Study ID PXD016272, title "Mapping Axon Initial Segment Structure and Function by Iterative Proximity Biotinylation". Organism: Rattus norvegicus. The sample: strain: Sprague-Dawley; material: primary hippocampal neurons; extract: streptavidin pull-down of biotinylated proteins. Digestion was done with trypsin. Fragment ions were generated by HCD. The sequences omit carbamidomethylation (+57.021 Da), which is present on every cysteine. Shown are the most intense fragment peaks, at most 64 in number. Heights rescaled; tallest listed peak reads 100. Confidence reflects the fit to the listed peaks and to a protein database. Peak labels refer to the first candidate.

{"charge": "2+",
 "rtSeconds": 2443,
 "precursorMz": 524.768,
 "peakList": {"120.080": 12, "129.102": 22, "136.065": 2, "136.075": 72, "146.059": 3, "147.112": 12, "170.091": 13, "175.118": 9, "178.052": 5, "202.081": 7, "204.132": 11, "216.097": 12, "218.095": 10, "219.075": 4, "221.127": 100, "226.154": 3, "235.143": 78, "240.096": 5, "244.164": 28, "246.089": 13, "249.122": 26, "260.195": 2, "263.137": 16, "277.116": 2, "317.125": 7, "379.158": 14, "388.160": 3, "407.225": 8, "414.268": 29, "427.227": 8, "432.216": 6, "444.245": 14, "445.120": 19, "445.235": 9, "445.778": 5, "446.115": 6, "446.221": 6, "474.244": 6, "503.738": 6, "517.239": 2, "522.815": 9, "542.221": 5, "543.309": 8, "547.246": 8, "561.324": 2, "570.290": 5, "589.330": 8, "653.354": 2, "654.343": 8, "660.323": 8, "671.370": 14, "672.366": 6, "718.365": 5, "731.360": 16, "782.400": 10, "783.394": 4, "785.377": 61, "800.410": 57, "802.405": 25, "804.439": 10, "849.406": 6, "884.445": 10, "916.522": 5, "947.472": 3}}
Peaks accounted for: imm F = 120.080, y1-H2O = 129.102, y1 = 147.112, y2 = 204.132, a2 = 221.127, b2 = 249.122, y4 = 414.268, y8++ = 474.244, y5 = 543.309, y6-H2O = 653.354, y6-NH3 = 654.343, y6 = 671.370, y7-H2O = 782.400, y7-NH3 = 783.394, y7 = 800.410, y8 = 947.472
Top hit: TFEQEPLGK
How sure: 99%
Formula: C47H73N11O16; Matched intensity: 36%; Bonds covered: 7 of 8; Protein's organism: Rattus norvegicus; Observed mass: 1047.521 Da